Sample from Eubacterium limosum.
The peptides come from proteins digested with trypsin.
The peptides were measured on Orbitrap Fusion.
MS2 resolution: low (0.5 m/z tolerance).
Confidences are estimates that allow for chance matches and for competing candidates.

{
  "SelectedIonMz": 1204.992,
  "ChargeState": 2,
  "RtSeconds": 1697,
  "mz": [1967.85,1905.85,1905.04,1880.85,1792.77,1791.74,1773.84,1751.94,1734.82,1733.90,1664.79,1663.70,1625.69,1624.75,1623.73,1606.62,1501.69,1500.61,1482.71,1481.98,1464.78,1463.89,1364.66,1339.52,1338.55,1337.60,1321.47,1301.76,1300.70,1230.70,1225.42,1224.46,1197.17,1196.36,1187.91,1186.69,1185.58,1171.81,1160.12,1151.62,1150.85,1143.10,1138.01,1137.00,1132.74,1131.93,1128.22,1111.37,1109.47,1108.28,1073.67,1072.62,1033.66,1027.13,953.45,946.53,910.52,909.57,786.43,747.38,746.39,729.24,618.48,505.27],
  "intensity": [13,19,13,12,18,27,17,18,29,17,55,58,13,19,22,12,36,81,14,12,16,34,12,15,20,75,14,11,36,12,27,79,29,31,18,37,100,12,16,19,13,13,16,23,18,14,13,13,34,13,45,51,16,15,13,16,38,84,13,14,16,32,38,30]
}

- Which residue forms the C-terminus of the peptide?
  The residue is lysine (K).

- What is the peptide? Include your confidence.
  HGC[+57.0215]SSEQC[+57.0215]YDLYYQLDQDK
Assignment confidence: firm, 99%

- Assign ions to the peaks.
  {"505.27": "y4", "618.48": "y5", "746.39": "y6", "909.57": "y7", "1072.62": "y8", "1185.58": "y9", "1300.70": "y10", "1463.89": "y11", "1623.73": "y12", "1751.94": "y13", "1880.85": "y14", "1967.85": "y15", "1108.28": "y17²⁺", "786.43": "b7", "946.53": "b8", "1109.47": "b9", "1224.46": "b10", "1337.60": "b11", "1500.61": "b12", "1663.70": "b13", "1791.74": "b14", "1733.90": "y13-H2O", "1734.82": "y13-NH3", "1482.71": "b12-H2O", "1773.84": "b14-H2O", "1196.36": "precursor-H2O²⁺", "910.52": "y7 isotope", "1186.69": "y9 isotope", "1225.42": "b10 isotope", "1301.76": "y10 isotope", "1338.55": "b11 isotope", "1464.78": "y11 isotope", "1501.69": "b12 isotope", "1624.75": "y12 isotope", "1664.79": "b13 isotope", "1792.77": "b14 isotope"}

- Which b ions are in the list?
  b7, b8, b9, b10, b11, b12, b13 and b14.

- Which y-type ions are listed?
  y4, y5, y6, y7, y8, y9, y10, y11, y12, y13, y14, y15 and y17.